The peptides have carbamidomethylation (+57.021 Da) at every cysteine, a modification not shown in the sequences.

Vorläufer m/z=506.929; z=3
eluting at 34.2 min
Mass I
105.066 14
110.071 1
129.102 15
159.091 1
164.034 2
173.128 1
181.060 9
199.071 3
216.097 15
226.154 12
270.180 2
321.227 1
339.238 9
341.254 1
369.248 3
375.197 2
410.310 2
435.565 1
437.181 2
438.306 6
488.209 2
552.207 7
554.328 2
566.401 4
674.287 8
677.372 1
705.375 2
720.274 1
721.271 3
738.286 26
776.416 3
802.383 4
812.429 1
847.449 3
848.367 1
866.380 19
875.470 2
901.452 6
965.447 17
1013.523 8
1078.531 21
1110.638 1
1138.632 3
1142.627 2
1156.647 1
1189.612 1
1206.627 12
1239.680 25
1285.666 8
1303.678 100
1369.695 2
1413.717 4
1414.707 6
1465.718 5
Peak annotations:
437.181: y3+
552.207: y4+
738.286: y5+
866.380: y6+
965.447: y7+
1078.531: y8+
1206.627: y9+
1303.678: y10+
216.097: b2+
554.328: b5+
677.372: b11++
488.209: y4-CH4SO+
674.287: y5-CH4SO+
720.274: y5-H2O+
802.383: y6-CH4SO+
848.367: y6-H2O+
901.452: y7-CH4SO+
1142.627: y9-CH4SO+
1239.680: y10-CH4SO+
1285.666: y10-H2O+
1413.717: y11-H2O+
1414.707: y11-NH3+
199.071: b2-NH3+
226.154: PK internal
339.238: PKI internal
341.254: KIV internal
438.306: PKIV internal
566.401: PKIVK internal
159.091: imm(W)
Best match: SQPKIVKWDRDM(ox)
Posterior probability: 0.99
Other possibilities: none in contention
Molecular formula: C66H107N19O20S | Calculated mass: 1517.7660 Da | Matched intensity: 78% | Bonds covered: 9 of 11 | From protein: Beta-2-microglobulin (B2M, P61769) | Position in protein: 108-119 | Precursor neutral mass: 1517.765 Da | Order not shown by the fragments: S1-Q2, R10-D11

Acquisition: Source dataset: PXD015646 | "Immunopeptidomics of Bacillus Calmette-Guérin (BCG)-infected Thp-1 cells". Recorded for this sample: organism: Homo sapiens infected with Mycobacterium bovis BCG; strain: THP-1; material: macrophage-like cells (PMA-differentiated); treatment: infection with BCG-GFP; extract: HLA class I-bound peptides (W6/32 immunoprecipitation); fraction: pooled odd HPLC fractions. Enzyme: none (no digestion step). The mass spectrometer was Orbitrap Fusion Lumos.